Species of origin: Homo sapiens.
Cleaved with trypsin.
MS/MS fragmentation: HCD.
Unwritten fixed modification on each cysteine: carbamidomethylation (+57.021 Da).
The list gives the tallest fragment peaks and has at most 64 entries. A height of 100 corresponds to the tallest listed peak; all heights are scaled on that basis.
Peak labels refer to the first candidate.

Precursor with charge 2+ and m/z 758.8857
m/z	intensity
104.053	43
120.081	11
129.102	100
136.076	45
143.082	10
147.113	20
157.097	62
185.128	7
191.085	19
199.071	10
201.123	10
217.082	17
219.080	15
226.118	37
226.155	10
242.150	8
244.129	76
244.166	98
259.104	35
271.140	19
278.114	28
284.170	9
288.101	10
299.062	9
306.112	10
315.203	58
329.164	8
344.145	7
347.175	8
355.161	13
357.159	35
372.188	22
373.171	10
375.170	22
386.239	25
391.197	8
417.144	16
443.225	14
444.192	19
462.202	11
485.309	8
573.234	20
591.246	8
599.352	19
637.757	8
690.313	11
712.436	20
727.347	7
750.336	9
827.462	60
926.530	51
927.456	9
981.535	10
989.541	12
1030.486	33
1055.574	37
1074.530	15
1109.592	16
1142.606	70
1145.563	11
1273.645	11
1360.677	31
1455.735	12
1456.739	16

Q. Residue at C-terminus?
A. K, lysine.

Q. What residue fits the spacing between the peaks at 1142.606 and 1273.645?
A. Observed difference: 131.039. Matching residue: methionine (M). Residue mass: 131.040.

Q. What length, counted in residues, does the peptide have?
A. Residues: 14.

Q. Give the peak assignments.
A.
147.11: y(1) +K
244.17: y(2) +P
315.20: y(3) +A
386.24: y(4) +A
485.31: y(5) +V
599.35: y(6) +N
712.44: y(7) +L
827.46: y(8) +D
926.53: y(9) +V
1055.57: y(10) +E
1142.61: y(11) +S
1273.65: y(12) +M
1360.68: y(13) +S
157.10: b(1) +[Carbamyl]-I
244.13: b(2) +S
375.17: b(3) +M
462.20: b(4) +S
591.25: b(5) +E
690.31: b(6) +V
226.16: y(2)-H2O
226.12: b(2)-H2O
357.16: b(3)-H2O
444.19: b(4)-H2O
573.23: b(5)-H2O
129.10: a(1)
347.18: a(3)
143.08: int(AA)
191.09: int(SM-CO)
199.07: int(SE-H2O)
217.08: int(SE)
219.08: int(SM)
242.15: int(VAA)
288.10: int(SMS-H2O)
306.11: int(SMS)
344.15: int(EVD)
104.05: imm. M

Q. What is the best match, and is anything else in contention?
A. [Carbamyl]-ISMSEVDLNVAAPK - 0.99

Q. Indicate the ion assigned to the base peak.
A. That's a(1) at m/z 129.102, in other words the first residue (I), charge 1+, minus CO.